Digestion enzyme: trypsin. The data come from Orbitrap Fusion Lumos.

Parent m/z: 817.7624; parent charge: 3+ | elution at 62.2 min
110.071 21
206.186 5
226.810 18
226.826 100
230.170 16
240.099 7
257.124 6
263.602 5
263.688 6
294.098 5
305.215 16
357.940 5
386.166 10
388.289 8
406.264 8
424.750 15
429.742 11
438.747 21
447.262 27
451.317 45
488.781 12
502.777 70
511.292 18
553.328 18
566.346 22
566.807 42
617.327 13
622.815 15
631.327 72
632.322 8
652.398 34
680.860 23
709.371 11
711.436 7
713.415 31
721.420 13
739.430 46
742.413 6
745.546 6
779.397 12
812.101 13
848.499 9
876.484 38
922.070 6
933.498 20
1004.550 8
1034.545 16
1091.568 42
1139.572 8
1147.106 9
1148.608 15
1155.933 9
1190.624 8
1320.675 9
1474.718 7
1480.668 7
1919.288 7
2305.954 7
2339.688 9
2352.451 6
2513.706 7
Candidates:
* (tmtpro)-TFVSHQQEVGTGYFDK(tmtpro), 95%
Theoretical neutral mass: 2450.2727 Da
Precursor mass error: -3.0 ppm
Share of listed intensity explained: 64%
Bonds covered: 14 of 15
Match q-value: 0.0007
Stretches of unproven order: G12-Y13
Interpreted peaks:
b8²⁺: 631.33
b6²⁺: 502.78
b4: 739.43
y1: 451.32
y7: 1091.57
b7²⁺: 566.81
b5: 876.48
b3: 652.40
y3: 713.42
b9²⁺: 680.86
y2: 566.35
H immonium: 110.07
b5²⁺: 438.75
y5: 933.50
b2: 553.33
intact tag: 305.22
y6: 1034.55
b8-NH3²⁺: 622.82
b4-H2O: 721.42
b12-H2O²⁺: 779.40
b5-H2O²⁺: 429.74
b10²⁺: 709.37
int. QQE: 386.17
a5: 848.50
y8: 1190.62
b1: 406.26
b6: 1004.55
a4: 711.44
int. QQ: 257.12